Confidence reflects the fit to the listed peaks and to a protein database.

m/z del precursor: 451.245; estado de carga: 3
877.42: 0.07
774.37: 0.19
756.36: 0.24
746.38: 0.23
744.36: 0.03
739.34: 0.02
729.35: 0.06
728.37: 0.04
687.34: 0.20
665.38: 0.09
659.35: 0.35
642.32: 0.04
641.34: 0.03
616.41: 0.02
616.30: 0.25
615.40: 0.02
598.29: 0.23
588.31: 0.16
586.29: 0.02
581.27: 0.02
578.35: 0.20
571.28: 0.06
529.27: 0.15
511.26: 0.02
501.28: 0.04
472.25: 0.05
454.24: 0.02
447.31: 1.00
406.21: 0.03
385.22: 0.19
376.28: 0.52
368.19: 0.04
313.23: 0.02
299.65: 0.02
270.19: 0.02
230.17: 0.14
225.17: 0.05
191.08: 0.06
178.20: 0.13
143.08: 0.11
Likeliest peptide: RLDSGSASMAK[TMT6plex] [99%]
Modified residues: a TMT 6/10/11-plex tag on K11
Formula: C52[13C]4H99N16[15N]O19S
Theoretical neutral mass: 1350.7128 Da
Intensity explained: 84%
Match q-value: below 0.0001
Taxon: Mus musculus
Observed mass: 1350.713 Da
Order not shown by the fragments: R1-L2
Identified fragments: 447.31: y2; 376.28: y1; 659.35: a7; 616.30: b6; 756.36: b8-H2O; 746.38: a8; 598.29: b6-H2O; 578.35: y3; 687.34: b7; 774.37: b8; 385.22: b3; 588.31: a6; 529.27: b5; 230.17: whole tag; 665.38: y4; 472.25: b4; 501.28: a5; 368.19: b3-NH3; 270.19: b2; 454.24: b4-H2O; 299.65: b6-H2O^2+; 511.26: b5-H2O

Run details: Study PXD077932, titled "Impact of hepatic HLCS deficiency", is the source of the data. The sample is from Mus musculus. Sample details: run type: fraction series; material: liver; genotype: Hlcs floxed; time: 24 h fasted; tmt mix: eGFP-injected control and iCre-injected Hlcs liver knockout; fraction: 24. Proteolytic enzyme: trypsin. The instrument in this experiment was Orbitrap Fusion Lumos; ions were fragmented by HCD.